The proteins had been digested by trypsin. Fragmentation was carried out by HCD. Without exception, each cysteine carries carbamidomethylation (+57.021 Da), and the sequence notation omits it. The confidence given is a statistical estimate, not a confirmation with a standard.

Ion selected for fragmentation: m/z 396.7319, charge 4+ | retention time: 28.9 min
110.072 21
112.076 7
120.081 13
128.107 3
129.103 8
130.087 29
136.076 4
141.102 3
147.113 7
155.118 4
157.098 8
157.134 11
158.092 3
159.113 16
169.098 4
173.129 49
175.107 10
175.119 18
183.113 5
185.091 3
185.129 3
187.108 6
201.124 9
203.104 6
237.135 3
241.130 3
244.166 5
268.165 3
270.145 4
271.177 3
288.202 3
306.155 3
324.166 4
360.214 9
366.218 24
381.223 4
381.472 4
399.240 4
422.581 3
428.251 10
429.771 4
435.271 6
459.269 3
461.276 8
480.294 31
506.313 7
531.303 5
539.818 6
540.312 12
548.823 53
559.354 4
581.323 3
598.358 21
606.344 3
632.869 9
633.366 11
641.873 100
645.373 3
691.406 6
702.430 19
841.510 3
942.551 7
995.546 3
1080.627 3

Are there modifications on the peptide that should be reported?
None.

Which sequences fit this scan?
TTVSVHTRPVAFIR, firm, 99%

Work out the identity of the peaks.
110.072 (Imm-H), 120.081 (Imm-F), 158.092 (y1-NH3), 159.113 (int VS-CO), 169.098 (int VS-H2O), 173.129 (int TV-CO), 175.107 (a2), 175.119 (y1), 183.113 (int TV-H2O), 185.091 (b2-H2O), 187.108 (int VS), 201.124 (int TV), 203.104 (b2), 237.135 (int VH), 268.165 (int PVA), 271.177 (y2-NH3), 288.202 (y2), 306.155 (int SVH-H2O), 324.166 (int SVH), 366.218 (y9³⁺), 399.240 (y10³⁺), 428.251 (y11³⁺), 429.771 (y7²⁺), 435.271 (y3), 461.276 (y12³⁺), 480.294 (y8²⁺), 506.313 (y4), 539.818 (y9-H2O²⁺), 540.312 (y9-NH3²⁺), 548.823 (y9²⁺), 598.358 (y10²⁺), 632.869 (y11-H2O²⁺), 633.366 (y11-NH3²⁺), 641.873 (y11²⁺), 691.406 (y12²⁺), 702.430 (y6), 841.510 (y7-NH3), 942.551 (y8-NH3)

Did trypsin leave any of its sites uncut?
None present.

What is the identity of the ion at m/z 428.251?
The peak at m/z 428.251 belongs to y11³⁺, i.e. the last 11 residues (SVHTRPVAFIR), charge 3+.

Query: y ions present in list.
y1, y2, y3, y4, y6, y7, y8, y9, y10, y11 and y12.